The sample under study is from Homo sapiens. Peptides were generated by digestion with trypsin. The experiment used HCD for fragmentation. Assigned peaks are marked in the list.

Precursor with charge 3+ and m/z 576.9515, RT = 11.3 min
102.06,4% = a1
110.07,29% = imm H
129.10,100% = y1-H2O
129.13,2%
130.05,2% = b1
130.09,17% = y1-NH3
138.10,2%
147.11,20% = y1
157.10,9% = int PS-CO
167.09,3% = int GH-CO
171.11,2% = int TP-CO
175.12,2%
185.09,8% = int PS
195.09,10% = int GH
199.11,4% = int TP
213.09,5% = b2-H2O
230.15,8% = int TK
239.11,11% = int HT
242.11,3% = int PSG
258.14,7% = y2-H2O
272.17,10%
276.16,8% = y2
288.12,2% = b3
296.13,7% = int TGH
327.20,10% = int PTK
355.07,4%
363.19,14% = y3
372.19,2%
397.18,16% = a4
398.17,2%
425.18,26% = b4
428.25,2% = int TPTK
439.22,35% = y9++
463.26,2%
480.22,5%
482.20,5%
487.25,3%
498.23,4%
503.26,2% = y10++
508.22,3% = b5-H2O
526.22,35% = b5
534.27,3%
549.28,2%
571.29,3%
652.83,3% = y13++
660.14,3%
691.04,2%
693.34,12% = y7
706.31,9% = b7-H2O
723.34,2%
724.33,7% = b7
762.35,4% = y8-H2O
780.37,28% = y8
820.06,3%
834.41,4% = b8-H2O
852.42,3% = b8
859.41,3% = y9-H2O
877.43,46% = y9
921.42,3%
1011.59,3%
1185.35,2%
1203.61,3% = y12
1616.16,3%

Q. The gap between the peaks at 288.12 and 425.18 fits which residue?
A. The residue mass of histidine (H) is 137.06, which matches the gap of 137.06.

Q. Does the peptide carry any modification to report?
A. Yes, record acetylation on the N-terminus.

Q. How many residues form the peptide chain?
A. The peptide is 17 residues long.

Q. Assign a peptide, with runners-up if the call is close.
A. [+42.0106]-STGHTPTKPSGSSVSEK
Posterior probability: 0.99

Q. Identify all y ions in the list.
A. y1, y2, y3, y7, y8, y9, y10, y12 and y13.